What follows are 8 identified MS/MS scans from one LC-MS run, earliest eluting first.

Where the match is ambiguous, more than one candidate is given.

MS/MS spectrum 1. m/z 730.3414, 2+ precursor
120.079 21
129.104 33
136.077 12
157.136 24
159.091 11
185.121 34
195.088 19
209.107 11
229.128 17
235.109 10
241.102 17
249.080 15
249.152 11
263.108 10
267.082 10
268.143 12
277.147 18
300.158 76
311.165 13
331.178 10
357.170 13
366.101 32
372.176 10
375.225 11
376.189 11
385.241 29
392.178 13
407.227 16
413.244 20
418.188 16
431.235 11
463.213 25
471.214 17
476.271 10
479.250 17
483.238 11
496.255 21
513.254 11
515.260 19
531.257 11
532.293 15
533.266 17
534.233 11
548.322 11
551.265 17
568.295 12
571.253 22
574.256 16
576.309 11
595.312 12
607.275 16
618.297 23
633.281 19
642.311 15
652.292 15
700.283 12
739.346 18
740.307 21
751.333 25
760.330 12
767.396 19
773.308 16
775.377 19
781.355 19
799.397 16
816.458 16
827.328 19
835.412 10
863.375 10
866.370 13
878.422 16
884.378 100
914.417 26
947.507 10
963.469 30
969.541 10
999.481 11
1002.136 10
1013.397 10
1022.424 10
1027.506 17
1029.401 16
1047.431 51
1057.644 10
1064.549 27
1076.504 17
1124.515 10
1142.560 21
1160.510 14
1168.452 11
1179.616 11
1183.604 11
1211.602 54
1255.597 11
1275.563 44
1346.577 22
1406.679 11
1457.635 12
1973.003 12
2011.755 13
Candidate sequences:
- LADLYGSKDTFDD (99%)
PTMs: none; Precursor error: +11.5 ppm; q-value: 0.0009; Stretches of unproven order: K8-D9
Ions assigned: 120.079 = imm(F), 136.077 = imm(Y), 157.136 = a2, 249.080 = y2, 300.158 = b3, 385.241 = a4, 392.178 = DLY internal, 413.244 = b4, 576.309 = b5, 740.307 = y6, 827.328 = y7, 866.370 = y8-H2O, 884.378 = y8, 963.469 = b9, 1029.401 = y9-H2O, 1047.431 = y9, 1064.549 = b10, 1160.510 = y10, 1183.604 = a11, 1211.602 = b11, 1275.563 = y11, 1346.577 = y12

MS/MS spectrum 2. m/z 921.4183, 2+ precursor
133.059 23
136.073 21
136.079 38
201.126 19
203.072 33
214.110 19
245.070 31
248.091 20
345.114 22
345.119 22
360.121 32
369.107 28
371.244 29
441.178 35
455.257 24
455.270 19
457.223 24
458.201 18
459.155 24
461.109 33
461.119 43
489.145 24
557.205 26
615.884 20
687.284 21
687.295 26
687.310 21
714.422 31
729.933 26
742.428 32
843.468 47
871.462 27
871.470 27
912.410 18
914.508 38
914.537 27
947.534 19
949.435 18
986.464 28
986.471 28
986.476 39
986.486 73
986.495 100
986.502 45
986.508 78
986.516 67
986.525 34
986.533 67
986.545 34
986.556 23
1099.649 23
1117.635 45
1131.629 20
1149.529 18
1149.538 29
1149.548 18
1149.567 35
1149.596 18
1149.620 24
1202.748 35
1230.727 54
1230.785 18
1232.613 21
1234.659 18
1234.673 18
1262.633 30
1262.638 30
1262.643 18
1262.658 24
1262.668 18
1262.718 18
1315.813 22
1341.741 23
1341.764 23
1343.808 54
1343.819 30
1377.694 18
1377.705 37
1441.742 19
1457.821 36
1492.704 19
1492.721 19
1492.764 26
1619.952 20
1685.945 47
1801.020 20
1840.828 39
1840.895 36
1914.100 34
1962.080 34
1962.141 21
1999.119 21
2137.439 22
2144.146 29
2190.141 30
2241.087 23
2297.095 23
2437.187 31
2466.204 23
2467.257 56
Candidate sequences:
- VRTLSNAEDYLDDEDS (90%)
PTMs: none; Precursor error: +14.0 ppm; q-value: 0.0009; Stretches of unproven order: V1-A7, E14-S16
Ions assigned: 136.073 = imm(Y), 203.072 = y2-H2O, 714.422 = a7, 742.428 = b7, 843.468 = a8, 871.462 = b8, 912.410 = precursor-H2O++, 986.486 = b9, 1149.548 = b10, 1234.659 = a11, 1262.638 = b11, 1377.694 = b12, 1492.704 = b13

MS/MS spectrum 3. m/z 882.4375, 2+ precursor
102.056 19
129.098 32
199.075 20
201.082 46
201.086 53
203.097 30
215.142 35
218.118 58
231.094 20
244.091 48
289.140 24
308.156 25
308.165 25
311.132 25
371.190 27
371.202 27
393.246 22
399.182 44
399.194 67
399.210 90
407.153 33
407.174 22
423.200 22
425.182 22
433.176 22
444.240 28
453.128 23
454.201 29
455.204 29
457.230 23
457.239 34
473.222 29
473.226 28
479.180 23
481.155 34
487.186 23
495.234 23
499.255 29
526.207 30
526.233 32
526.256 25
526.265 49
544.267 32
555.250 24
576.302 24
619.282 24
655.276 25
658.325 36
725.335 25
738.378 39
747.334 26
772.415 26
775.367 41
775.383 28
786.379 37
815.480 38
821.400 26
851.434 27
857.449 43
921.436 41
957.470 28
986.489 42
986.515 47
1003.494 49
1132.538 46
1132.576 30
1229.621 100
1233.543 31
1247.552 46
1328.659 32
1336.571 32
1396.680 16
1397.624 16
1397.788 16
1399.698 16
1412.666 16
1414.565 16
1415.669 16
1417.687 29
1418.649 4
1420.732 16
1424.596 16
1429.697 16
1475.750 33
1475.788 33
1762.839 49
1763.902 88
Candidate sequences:
- ELTEAQKGFQDVEAQA (90%)
PTMs: none; Precursor error: +13.1 ppm; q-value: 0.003; Stretches of unproven order: E1-T3, Q6-G8, F9-Q10, V12-E13, Q15-A16
Ions assigned: 102.056 = a1, 201.086 = y2-NH3, 215.142 = a2, 218.118 = y2, 289.140 = y3, 455.204 = b4-H2O, 457.239 = EAQK internal, 473.226 = b4, 499.255 = y5-H2O, 526.256 = b5-H2O, 544.267 = b5, 655.276 = b6-NH3, 738.378 = b13++, 857.449 = b8, 986.489 = b9-H2O, 1132.576 = b10, 1229.621 = b11-H2O, 1247.552 = b11, 1328.659 = b12-H2O, 1420.732 = y13, 1475.750 = b13

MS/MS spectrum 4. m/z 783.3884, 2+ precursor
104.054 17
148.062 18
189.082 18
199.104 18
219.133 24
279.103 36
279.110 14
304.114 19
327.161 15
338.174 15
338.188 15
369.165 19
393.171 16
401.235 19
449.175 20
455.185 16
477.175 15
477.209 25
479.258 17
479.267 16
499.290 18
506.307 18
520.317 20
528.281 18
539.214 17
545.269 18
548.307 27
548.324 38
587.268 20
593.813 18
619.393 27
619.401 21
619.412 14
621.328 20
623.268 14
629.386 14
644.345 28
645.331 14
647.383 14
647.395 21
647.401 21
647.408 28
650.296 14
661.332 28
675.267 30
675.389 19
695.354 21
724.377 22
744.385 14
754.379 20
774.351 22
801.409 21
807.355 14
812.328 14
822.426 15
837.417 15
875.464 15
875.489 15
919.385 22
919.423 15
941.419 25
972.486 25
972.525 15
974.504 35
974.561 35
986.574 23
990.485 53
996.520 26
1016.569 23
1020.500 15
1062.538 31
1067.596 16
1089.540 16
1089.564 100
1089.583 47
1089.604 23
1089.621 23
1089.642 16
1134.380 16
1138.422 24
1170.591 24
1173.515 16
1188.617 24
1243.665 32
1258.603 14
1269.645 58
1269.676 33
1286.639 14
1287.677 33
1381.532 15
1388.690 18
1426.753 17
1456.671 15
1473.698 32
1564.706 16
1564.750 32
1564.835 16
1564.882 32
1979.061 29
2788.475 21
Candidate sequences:
- VPLSHLPTEDPTME (90%)
PTMs: none; Precursor error: +11.4 ppm; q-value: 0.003; Stretches of unproven order: V1-L6, P7-E9
Ions assigned: 104.054 = imm(M), 148.062 = y1, 279.103 = y2, 338.188 = LSH internal, 477.209 = y4, 545.269 = b10++, 548.324 = PLSHL internal, 593.813 = b11++, 619.401 = a6, 629.386 = b6-H2O, 644.345 = b12++, 647.383 = b6, 774.351 = precursor-H2O++, 919.385 = y8, 974.504 = b9, 1089.564 = b10, 1269.645 = b12-H2O, 1287.677 = b12

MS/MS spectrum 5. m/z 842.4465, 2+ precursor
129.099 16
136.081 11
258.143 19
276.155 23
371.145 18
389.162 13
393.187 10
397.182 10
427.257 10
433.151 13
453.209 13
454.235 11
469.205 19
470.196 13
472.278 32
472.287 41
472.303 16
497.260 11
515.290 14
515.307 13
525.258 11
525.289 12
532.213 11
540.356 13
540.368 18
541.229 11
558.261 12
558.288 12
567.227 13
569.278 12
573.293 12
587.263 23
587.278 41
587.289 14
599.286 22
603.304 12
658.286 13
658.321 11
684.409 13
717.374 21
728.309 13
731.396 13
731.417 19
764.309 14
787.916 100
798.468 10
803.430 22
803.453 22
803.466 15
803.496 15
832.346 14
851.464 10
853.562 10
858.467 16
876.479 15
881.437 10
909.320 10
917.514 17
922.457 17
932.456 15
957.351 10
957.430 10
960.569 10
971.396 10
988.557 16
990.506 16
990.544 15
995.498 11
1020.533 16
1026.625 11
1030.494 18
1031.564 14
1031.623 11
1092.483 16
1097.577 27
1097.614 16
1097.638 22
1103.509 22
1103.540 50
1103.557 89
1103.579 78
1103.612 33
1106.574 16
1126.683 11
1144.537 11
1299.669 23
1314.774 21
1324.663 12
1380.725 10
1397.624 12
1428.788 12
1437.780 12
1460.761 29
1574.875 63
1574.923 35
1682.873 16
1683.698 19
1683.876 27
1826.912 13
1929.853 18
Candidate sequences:
- GKQLISGNLDAPEGGLD (90%)
PTMs: none; Precursor error: +18.4 ppm; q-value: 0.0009; Stretches of unproven order: G1-L4, S6-G7, L9-D10, P12-G14, L16-D17
Ions assigned: 427.257 = b4, 540.356 = b5, 569.278 = y6-H2O, 587.263 = y6, 658.321 = y7, 684.409 = b7, 798.468 = b8, 1097.577 = b11, 1144.537 = y12, 1380.725 = b14, 1437.780 = b15, 1683.876 = precursor

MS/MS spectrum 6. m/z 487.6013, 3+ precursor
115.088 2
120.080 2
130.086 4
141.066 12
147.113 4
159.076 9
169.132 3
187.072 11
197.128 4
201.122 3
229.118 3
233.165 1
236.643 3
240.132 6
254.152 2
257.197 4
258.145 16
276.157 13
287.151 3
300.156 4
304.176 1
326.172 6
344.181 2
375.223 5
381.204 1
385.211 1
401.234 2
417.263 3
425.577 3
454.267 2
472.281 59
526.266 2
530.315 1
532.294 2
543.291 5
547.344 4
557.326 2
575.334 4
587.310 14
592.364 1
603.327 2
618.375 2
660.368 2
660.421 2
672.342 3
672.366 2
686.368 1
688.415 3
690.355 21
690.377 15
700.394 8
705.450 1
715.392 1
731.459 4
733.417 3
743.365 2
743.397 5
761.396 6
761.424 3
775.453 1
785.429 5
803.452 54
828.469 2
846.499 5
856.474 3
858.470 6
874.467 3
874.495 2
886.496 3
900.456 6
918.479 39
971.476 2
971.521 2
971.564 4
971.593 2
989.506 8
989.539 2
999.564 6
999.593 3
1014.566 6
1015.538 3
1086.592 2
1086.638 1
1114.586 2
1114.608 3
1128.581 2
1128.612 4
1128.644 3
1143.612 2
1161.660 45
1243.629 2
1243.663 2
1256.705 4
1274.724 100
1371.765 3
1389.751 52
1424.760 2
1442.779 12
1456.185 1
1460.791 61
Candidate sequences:
- ADLFRGTLDPVEK (99%)
PTMs: none; Precursor error: +10.2 ppm; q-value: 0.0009; Stretches of unproven order: none
Ions assigned: 120.080 = imm(F), 130.086 = y1-NH3, 147.113 = y1, 159.076 = a2, 169.132 = PV-CO internal, 187.072 = b2, 197.128 = PV internal, 201.122 = DL-CO internal, 229.118 = DL internal, 236.643 = y4++, 258.145 = y2-H2O, 276.157 = y2, 300.156 = b3, 304.176 = FR internal, 326.172 = LDP internal, 375.223 = y3, 381.204 = b7++, 401.234 = y7++, 417.263 = LFR internal, 425.577 = y11+++, 454.267 = y4-H2O, 472.281 = y4, 532.294 = DLFR internal, 575.334 = a5, 587.310 = y5, 603.327 = b5, 660.368 = b6, 686.368 = y12-H2O++, 700.394 = y6, 743.397 = b7-H2O, 761.396 = b7, 846.499 = a8, 856.474 = b8-H2O, 858.470 = y8, 874.467 = b8, 971.476 = b9-H2O, 989.506 = b9, 1014.566 = y9, 1086.592 = b10, 1143.612 = y10-H2O, 1161.660 = y10, 1256.705 = y11-H2O, 1274.724 = y11, 1371.765 = y12-H2O, 1389.751 = y12, 1460.791 = precursor

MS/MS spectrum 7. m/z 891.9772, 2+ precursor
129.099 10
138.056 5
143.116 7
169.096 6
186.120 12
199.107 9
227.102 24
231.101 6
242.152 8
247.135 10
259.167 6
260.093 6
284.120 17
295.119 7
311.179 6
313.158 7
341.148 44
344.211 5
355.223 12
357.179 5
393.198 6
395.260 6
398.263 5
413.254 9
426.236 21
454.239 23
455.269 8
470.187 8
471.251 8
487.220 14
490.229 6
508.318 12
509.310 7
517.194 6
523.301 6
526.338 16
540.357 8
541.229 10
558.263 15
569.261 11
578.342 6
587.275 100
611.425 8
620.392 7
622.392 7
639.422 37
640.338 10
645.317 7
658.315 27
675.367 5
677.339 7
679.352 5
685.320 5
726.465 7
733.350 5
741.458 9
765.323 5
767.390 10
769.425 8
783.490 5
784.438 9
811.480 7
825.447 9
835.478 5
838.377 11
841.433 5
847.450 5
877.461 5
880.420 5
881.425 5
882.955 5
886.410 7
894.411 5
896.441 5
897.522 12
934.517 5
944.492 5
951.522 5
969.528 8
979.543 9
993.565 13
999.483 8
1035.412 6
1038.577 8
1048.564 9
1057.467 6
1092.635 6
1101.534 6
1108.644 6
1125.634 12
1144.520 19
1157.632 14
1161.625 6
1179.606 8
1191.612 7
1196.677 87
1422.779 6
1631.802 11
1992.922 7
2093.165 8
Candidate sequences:
- VGKQLISGNLDAPEGGLD (99%)
PTMs: none; Precursor error: +13.4 ppm; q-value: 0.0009; Stretches of unproven order: V1-Q4, L10-D11
Ions assigned: 129.099 = a2, 169.096 = AP internal, 199.107 = PE-CO internal, 227.102 = PE internal, 242.152 = QL internal, 247.135 = y2, 341.148 = PEGG internal, 357.179 = EGGL internal, 413.254 = b4, 454.239 = PEGGL internal, 490.229 = y5, 508.318 = b5-H2O, 509.310 = b5-NH3, 526.338 = b5, 569.261 = y6-H2O, 587.275 = y6, 611.425 = a6, 622.392 = b6-NH3, 639.422 = b6, 658.315 = y7, 726.465 = b7, 783.490 = b8, 825.447 = b17++, 882.955 = precursor-H2O++, 886.410 = y9, 897.522 = b9, 993.565 = b10-NH3, 1057.467 = y11, 1108.644 = b11-NH3, 1125.634 = b11, 1144.520 = y12, 1179.606 = b12-NH3, 1196.677 = b12, 1422.779 = b14

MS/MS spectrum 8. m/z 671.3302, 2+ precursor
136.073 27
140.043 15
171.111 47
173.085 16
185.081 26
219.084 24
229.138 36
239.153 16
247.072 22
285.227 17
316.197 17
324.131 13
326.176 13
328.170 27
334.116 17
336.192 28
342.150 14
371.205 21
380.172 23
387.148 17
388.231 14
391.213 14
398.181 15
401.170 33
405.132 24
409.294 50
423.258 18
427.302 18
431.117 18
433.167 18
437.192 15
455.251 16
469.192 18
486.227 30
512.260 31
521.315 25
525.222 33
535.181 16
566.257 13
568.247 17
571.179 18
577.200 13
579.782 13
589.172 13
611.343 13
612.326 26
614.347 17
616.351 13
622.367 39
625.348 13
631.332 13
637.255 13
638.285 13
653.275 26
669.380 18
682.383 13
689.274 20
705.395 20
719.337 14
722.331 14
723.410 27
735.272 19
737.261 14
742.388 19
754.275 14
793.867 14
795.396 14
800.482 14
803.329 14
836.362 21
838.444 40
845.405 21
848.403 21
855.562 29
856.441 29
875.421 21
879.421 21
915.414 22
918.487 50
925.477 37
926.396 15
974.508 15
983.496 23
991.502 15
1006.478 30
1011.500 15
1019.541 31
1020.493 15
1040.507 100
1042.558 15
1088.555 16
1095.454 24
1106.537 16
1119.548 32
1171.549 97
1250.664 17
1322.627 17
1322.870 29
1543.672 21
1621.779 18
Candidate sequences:
- AVMDSDTTGKLGF (99%)
PTMs: none; Precursor error: +13.1 ppm; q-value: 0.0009; Stretches of unproven order: A1-V2, G9-K10, G12-F13
Ions assigned: 334.116 = MDS internal, 336.192 = y3, 388.231 = TTGK internal, 521.315 = y5, 579.782 = b12-H2O++, 622.367 = y6, 705.395 = y7-H2O, 723.410 = y7, 803.329 = b8-H2O, 838.444 = y8, 925.477 = y9, 1006.478 = b10, 1040.507 = y10, 1119.548 = b11, 1171.549 = y11

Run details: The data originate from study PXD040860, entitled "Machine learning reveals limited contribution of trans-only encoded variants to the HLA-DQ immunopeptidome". The sample material stems from Homo sapiens. Sample details: run type: fraction series; strain: IHW09063; material: HLA-homozygous B lymphoblastoid cells; medium: RPMI with 15% fetal bovine serum and sodium pyruvate; extract: HLA-DQ-bound peptides (SPVL3 antibody affinity eluate); fraction: RP-HPLC fraction 20. No enzymatic digestion preceded the measurement of these peptides. Spectrometer: TripleTOF 5600.